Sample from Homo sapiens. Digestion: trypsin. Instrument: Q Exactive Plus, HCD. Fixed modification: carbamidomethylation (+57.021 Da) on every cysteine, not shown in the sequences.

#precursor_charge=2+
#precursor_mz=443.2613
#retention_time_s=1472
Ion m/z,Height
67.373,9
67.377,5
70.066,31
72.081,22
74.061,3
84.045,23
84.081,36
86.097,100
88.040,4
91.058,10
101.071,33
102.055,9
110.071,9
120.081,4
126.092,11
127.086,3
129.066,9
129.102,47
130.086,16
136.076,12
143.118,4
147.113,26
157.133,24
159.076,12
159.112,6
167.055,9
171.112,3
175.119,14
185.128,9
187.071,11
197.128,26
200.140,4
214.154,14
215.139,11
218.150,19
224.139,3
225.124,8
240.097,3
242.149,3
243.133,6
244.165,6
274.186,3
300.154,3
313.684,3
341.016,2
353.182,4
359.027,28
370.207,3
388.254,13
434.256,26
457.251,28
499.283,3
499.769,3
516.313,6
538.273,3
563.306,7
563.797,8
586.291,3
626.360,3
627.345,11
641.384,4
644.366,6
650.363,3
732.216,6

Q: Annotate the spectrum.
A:
y1 +K: 147.113
y2 +A: 218.150
y4 +GL: 388.254
y5 +Q: 516.313
y6 +Q: 644.366
b2 +QL: 242.149
b3 +Q: 370.207
y1-H2O: 129.102
y1-NH3: 130.086
y2-H2O: 200.140
y5-NH3: 499.283
y6-NH3: 627.345
b2-H2O: 224.139
b2-NH3: 225.124
b3-NH3: 353.182
b6-H2O: 650.363
a1: 101.071
a2: 214.154
parent-H2O²⁺: 434.256
imm(Q-NH3): 84.045
imm(K-NH3): 84.081
imm(L/I): 86.097

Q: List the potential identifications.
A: QLQQGLAK
Confidence: high
Close rivals: nothing close

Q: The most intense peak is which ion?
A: The m/z 86.097 peak is imm(L/I), meaning the immonium ion of leucine or isoleucine.